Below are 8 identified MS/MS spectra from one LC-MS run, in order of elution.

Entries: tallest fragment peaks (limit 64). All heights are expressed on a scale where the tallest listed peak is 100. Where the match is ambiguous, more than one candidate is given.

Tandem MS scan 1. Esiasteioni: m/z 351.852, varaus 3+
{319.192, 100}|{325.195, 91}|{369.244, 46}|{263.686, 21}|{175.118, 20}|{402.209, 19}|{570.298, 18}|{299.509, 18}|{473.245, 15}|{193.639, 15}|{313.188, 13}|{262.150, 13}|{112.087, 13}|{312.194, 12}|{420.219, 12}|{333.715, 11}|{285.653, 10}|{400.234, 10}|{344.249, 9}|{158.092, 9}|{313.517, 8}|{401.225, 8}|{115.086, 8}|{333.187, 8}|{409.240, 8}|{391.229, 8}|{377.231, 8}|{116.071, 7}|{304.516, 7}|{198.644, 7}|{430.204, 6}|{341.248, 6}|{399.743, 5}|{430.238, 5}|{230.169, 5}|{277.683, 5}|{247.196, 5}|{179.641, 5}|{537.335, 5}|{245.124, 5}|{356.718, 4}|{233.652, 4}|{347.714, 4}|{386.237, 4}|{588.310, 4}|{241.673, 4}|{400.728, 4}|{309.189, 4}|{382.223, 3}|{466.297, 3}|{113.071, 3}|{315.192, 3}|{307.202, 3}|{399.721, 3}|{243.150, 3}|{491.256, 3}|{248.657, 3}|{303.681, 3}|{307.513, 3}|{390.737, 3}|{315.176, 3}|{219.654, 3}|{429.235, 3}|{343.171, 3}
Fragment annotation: 112.087 -> Imm-R-NH3; 158.092 -> y1-NH3; 175.118 -> y1; 193.639 -> b1++; 230.169 -> tag ion; 233.652 -> b2-NH3++; 245.124 -> y2-NH3; 262.150 -> y2; 277.683 -> b3++; 285.653 -> y6-H3PO4++; 312.194 -> b4-H3PO4++; 315.176 -> y3-H2O; 319.192 -> prec-H3PO4+++; 333.187 -> y3; 347.714 -> b5-H3PO4++; 391.229 -> b6-H3PO4++; 402.209 -> y4-H3PO4; 466.297 -> b2-NH3; 473.245 -> y5-H3PO4; 537.335 -> b3-NH3; 570.298 -> y6-H3PO4
Suggested sequence: (+229.16)-RPAS(+79.97)ASR (99%)

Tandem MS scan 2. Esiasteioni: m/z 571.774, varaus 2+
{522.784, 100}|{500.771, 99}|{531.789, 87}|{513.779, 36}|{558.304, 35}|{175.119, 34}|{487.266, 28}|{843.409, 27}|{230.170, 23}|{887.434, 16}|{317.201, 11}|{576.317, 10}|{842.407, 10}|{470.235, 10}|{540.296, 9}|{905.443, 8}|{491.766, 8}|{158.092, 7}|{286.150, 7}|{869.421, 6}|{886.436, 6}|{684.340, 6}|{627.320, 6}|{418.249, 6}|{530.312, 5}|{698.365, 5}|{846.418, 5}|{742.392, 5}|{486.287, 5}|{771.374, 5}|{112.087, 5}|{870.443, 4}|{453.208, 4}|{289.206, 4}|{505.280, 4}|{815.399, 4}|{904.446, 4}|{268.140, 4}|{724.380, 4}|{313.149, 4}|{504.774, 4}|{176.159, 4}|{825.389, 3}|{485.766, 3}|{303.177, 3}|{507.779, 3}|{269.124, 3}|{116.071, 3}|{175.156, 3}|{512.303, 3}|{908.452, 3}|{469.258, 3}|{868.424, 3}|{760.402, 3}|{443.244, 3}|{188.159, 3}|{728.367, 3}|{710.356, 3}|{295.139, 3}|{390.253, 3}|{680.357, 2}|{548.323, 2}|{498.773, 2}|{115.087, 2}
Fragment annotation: 112.087 -> Imm-R-NH3; 158.092 -> y1-NH3; 175.119 -> y1; 230.170 -> tag ion; 286.150 -> y2-NH3; 289.206 -> a1; 303.177 -> y2; 317.201 -> b1; 390.253 -> a2; 418.249 -> b2; 487.266 -> b3-H2O; 505.280 -> b3; 522.784 -> prec-H3PO4++; 548.323 -> a4; 558.304 -> b4-H2O; 576.317 -> b4; 627.320 -> y6-H3PO4; 728.367 -> y7-H3PO4; 742.392 -> b6-H3PO4; 870.443 -> b7-H3PO4
Suggested sequence: (+229.16)-STSAPS(+79.97)QR (99%)

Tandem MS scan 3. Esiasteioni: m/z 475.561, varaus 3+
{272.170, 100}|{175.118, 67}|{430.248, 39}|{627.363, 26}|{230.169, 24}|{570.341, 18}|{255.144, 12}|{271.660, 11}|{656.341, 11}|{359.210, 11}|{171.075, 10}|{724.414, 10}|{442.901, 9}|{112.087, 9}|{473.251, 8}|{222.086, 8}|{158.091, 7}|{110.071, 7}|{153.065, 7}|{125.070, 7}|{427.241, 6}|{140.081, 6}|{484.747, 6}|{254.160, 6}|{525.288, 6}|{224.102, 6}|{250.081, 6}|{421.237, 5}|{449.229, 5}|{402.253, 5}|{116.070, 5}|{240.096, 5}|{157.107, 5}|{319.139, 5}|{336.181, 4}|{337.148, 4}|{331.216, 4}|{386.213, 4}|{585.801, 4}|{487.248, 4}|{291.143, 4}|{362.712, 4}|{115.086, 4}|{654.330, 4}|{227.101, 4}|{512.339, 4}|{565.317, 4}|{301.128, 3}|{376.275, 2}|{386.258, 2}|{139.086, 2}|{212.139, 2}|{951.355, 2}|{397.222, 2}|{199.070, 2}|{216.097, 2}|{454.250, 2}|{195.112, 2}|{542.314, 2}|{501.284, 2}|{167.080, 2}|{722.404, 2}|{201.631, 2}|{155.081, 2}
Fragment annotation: 112.087 -> Imm-R-NH3; 157.107 -> y1-H2O; 158.091 -> y1-NH3; 175.118 -> y1; 201.631 -> y3++; 230.169 -> tag ion; 271.660 -> y5-H3PO4++; 331.216 -> y2; 336.181 -> y6-H3PO4++; 359.210 -> b1; 402.253 -> y3; 430.248 -> b2; 442.901 -> prec-H3PO4+++; 449.229 -> y8-H3PO4++; 484.747 -> y9-H3PO4++; 542.314 -> y5-H3PO4; 656.341 -> b4
Suggested sequence: (+229.16)-EAPEEAS(+79.97)ARR (99%)

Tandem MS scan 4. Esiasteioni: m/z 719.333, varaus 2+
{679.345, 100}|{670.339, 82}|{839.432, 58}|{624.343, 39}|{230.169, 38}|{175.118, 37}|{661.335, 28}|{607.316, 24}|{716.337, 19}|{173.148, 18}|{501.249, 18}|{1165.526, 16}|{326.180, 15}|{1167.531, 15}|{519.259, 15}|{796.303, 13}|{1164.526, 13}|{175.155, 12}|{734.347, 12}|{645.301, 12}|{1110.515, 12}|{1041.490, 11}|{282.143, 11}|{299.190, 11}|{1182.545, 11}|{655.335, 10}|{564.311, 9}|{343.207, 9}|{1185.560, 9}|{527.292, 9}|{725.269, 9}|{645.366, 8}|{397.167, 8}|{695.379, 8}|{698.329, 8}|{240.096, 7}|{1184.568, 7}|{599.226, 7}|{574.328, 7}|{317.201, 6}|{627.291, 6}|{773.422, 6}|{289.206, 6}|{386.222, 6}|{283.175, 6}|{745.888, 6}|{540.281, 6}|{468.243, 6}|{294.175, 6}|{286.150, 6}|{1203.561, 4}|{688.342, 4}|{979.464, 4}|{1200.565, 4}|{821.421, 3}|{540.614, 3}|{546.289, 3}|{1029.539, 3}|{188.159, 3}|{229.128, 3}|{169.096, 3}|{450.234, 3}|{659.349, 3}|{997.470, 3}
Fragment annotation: 169.096 -> int(AP); 175.118 -> y1; 229.128 -> y2-NH3; 230.169 -> tag ion; 282.143 -> int(PPS); 326.180 -> y3-NH3; 343.207 -> y3; 386.222 -> b2-H3PO4; 397.167 -> b1; 450.234 -> int(PPSPA); 501.249 -> b3-H3PO4; 527.292 -> y5; 599.226 -> b3; 607.316 -> y6-NH3; 624.343 -> y6; 645.301 -> b5-H3PO4; 670.339 -> prec-H3PO4++; 695.379 -> y7; 716.337 -> b6-H3PO4; 725.269 -> b5-H2O; 796.303 -> b6-H2O; 821.421 -> y9-H2O; 839.432 -> y9; 997.470 -> b9-H3PO4; 1041.490 -> y11
Suggested sequence: (+229.16)-S(+79.97)SDGSAPPSPAR (95%)

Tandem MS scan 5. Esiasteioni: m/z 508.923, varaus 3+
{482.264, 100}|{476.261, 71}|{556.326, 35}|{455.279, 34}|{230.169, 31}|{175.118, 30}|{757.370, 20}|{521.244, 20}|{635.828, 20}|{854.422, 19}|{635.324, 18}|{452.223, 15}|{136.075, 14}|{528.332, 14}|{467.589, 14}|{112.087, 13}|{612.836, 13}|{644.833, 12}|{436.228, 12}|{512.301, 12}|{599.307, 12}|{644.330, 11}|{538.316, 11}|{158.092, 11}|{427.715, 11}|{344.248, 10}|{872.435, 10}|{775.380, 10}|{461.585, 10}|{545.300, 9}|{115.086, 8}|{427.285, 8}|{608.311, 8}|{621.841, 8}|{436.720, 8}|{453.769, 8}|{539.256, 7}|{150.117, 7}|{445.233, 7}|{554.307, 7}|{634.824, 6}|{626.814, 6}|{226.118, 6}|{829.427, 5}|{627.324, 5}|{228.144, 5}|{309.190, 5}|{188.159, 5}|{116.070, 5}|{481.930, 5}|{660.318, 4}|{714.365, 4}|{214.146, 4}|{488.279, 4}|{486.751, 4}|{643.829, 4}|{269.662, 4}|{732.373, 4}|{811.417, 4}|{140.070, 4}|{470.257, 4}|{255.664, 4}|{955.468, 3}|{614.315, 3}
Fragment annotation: 112.087 -> Imm-R-NH3; 136.075 -> Imm-Y; 158.092 -> y1-NH3; 175.118 -> y1; 230.169 -> tag ion; 427.285 -> a2; 436.228 -> y8-H2O++; 436.720 -> y8-NH3++; 445.233 -> y8++; 452.223 -> y4; 455.279 -> b2; 476.261 -> prec-H3PO4+++; 486.751 -> y9-H3PO4++; 488.279 -> b7-H3PO4++; 521.244 -> y5-H2O; 538.316 -> b3-H3PO4; 539.256 -> y5; 545.300 -> b9-H3PO4++; 775.380 -> y7-NH3; 872.435 -> y8-NH3
Suggested sequence: (+229.16)-PQT(+79.97)PPRSGGYR (90%); or (+229.16)-PQTPPRS(+79.97)GGYR (10%)
Same sequence; the site is what is uncertain.

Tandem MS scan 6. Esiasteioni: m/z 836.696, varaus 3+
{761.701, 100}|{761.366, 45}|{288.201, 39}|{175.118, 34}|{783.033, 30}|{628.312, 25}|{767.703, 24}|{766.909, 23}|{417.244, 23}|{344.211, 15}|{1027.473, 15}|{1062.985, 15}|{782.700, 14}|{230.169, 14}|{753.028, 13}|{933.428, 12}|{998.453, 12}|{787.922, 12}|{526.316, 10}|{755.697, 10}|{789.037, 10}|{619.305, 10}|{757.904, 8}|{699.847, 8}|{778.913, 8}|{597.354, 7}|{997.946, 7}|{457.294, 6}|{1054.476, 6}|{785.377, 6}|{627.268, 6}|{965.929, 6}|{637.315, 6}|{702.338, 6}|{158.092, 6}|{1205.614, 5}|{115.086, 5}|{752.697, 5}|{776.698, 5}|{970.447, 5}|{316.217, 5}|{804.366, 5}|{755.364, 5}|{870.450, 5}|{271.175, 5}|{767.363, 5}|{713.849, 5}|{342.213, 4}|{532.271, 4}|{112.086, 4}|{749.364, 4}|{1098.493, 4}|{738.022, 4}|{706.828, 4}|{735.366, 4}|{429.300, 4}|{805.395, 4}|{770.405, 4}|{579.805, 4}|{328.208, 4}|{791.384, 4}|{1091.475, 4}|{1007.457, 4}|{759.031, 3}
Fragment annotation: 112.086 -> Imm-R-NH3; 158.092 -> y1-NH3; 175.118 -> y1; 230.169 -> tag ion; 271.175 -> y2-NH3; 288.201 -> y2; 316.217 -> a1; 344.211 -> b1; 417.244 -> y3; 429.300 -> a2; 457.294 -> b2; 526.316 -> b3-H3PO4; 532.271 -> y4; 597.354 -> b4-H3PO4; 619.305 -> y5; 628.312 -> b10-H3PO4++; 702.338 -> y6-CH4SO; 713.849 -> b12-H3PO4++; 749.364 -> b13-H3PO4++; 870.450 -> b7-H3PO4; 1091.475 -> y10-CH4SO
Suggested sequence: (+229.16)-NLS(+79.97)ASGERNDGNAM(+15.99)M(+15.99)SDEIR (85%); or (+229.16)-NLSAS(+79.97)GERNDGNAM(+15.99)M(+15.99)SDEIR (10%)
Same sequence; the site is what is uncertain.

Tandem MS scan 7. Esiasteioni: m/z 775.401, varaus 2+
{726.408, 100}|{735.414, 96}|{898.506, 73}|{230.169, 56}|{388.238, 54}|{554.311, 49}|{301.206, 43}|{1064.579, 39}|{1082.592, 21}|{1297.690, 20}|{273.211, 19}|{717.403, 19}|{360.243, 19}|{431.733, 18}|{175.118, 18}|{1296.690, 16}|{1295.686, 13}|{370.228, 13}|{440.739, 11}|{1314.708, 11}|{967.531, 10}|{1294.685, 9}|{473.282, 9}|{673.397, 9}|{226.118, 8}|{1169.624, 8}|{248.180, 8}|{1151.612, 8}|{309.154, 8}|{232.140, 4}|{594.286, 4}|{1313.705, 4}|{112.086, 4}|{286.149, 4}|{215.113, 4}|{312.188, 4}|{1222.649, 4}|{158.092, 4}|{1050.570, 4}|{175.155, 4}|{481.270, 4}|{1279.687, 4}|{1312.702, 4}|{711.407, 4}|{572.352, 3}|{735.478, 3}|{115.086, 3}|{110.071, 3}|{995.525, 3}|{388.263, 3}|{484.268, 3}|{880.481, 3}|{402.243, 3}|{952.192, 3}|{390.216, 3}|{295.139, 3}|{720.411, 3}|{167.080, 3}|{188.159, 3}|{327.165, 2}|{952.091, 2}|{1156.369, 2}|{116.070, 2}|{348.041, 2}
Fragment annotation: 112.086 -> Imm-R-NH3; 158.092 -> y1-NH3; 175.118 -> y1; 215.113 -> y2-NH3; 226.118 -> int(PQ); 230.169 -> tag ion; 232.140 -> y2; 273.211 -> a1; 286.149 -> y3-NH3; 301.206 -> b1; 309.154 -> int(PQT-H2O); 327.165 -> int(PQT); 360.243 -> a2; 370.228 -> b2-H2O; 388.238 -> b2; 402.243 -> y4; 473.282 -> y5; 484.268 -> y10-H3PO4++; 554.311 -> b4-H3PO4; 572.352 -> y6; 673.397 -> y7; 726.408 -> prec-H3PO4++; 898.506 -> y9; 967.531 -> y10-H3PO4; 1050.570 -> b9-H3PO4; 1064.579 -> y11-H3PO4; 1151.612 -> y12-H3PO4
Suggested sequence: (+229.16)-ASPS(+79.97)PQTVAVAGR (99%)

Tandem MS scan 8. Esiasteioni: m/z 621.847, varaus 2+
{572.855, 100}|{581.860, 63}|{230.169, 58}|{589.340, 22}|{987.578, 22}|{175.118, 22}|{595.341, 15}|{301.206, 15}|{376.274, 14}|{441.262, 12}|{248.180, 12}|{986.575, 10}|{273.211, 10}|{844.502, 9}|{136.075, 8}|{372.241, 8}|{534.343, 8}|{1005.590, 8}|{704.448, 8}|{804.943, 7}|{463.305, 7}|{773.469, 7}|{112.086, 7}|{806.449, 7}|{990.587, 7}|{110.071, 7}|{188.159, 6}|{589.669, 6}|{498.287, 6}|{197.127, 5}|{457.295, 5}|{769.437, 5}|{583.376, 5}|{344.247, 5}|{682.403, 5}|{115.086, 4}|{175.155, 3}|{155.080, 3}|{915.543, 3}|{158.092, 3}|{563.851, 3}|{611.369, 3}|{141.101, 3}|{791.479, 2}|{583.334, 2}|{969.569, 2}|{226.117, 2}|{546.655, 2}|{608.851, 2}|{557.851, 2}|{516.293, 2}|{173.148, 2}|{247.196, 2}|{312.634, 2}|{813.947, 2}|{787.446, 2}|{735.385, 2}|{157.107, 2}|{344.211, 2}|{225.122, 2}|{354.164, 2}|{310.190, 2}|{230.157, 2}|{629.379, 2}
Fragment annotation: 230.169 -> tag ion; 273.211 -> a1; 301.206 -> b1; 344.211 -> y5-NH3++; 344.247 -> a2; 372.241 -> b2; 376.274 -> y1; 441.262 -> b3-H3PO4; 463.305 -> y2; 498.287 -> b4-H3PO4; 534.343 -> y3; 572.855 -> prec-H3PO4++; 611.369 -> b5-H3PO4; 682.403 -> b6-H3PO4; 704.448 -> y5; 769.437 -> b7-H3PO4; 773.469 -> y6-H3PO4; 844.502 -> y7-H3PO4
Suggested sequence: (+229.16)-AAS(+79.97)GLASK(+229.16) (99%)

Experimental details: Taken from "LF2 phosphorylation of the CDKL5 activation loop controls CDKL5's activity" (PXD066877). Organism: Chlamydomonas reinhardtii. Flagella proteins separated by SDS-PAGE, in-gel trypsin digestion, TMT 6-plex labelling, high-pH reversed-phase fractionation (8 fractions) or Fe-NTA phosphopeptide enrichment; nanoLC C18 on Q Exactive Plus or Orbitrap Fusion. Sample details: method: TMT 6-plex, Q Exactive Plus. The peptides result from digestion with trypsin. Ions fragmented via HCD.